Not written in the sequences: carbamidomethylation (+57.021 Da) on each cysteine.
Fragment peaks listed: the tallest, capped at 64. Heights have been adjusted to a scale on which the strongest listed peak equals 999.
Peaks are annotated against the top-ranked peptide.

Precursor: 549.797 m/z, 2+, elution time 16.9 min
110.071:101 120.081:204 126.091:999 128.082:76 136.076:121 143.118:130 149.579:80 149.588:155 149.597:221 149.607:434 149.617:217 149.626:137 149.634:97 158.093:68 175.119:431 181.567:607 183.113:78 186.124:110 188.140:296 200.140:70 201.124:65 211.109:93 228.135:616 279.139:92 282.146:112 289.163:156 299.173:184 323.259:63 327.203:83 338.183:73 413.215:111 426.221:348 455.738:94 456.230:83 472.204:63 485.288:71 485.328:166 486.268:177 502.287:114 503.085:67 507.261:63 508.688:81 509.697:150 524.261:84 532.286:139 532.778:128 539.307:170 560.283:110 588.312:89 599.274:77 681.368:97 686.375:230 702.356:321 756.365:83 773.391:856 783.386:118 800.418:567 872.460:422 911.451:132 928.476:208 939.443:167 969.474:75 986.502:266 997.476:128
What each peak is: 175.12 y1 +R, 289.16 y2 +N, 426.22 y3 +H, 539.31 y4 +I, 686.38 y5 +F, 800.42 y6 +N, 928.48 y7 +Q, 299.17 b2 +K(+42.01)Q, 413.22 b3 +N, 560.28 b4 +F, 158.09 y1-NH3, 783.39 y6-NH3, 911.45 y7-NH3, 456.23 y7-NH3^2, 282.15 b2-NH3, 143.12 a1, 532.29 a4, 110.07 immonium H, 120.08 immonium F, 126.09 immonium K(ac)-NH3
Possible sequences:
1. K(+42.01)QNFIHNR - 99%
Modified residues: acetylation on K1; Chemical formula: C48H75N17O13; Monoisotopic mass: 1097.5730 Da; Matched intensity: 38%; Bond coverage: 7 of 7; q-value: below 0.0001; Source protein: Suppressor of yeast profilin deletion (SYP1, P25623)

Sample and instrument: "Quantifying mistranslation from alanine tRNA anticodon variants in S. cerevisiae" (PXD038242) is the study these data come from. The sample was prepared from Saccharomyces cerevisiae. Experimental condition: material: cells; medium: medium lacking leucine and uracil. Peptides were generated by digestion with trypsin. The instrument in this experiment was Orbitrap Eclipse; ions were fragmented by HCD.